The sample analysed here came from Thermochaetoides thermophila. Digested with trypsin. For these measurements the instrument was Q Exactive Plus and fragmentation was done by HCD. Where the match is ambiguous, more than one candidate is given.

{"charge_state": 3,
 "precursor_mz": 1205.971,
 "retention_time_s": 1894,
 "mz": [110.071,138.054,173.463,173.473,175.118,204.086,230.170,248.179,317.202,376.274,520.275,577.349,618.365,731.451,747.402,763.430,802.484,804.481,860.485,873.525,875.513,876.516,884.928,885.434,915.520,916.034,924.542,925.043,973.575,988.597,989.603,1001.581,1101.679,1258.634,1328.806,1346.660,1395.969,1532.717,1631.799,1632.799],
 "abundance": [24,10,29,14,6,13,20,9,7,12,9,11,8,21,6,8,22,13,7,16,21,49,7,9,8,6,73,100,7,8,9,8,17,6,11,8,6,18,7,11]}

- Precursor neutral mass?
  Subtract 1.00728 from the m/z and multiply the result by 3: 3614.891 Da.

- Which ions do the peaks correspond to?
  - y1 +K[+229.1629], 376.274
- y3 +NS, 577.349
- y5 +NI, 804.481
- y6 +A, 875.513
- y7 +I, 988.597
- y8 +L, 1101.679
- y10 +QV, 1328.806
- y15 2+, 924.542
- b1 +[+229.1629]-S, 317.202
- b4 +IST, 618.365
- b5 +L, 731.451
- b6 +A, 802.484
- b7 +A, 873.525
- b8 +Q, 1001.581
- b11 +DDD, 1346.660
- b13 +AD, 1532.717
- b14 +V, 1631.799
- b15 2+ +H, 884.928
- y15-NH3 2+, 916.034
- int(PPPID), 520.275
- Imm-H, 110.071
- whole tag, 230.170
- b15 2+ iso1, 885.434
- y15 2+ iso1, 925.043
- y7 iso1, 989.603
- b14 iso1, 1632.799

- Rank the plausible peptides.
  {"[+229.1629]-SISTLAAQDDDADVHPPPIDQVLIANINSK[+229.1629]": 0.90}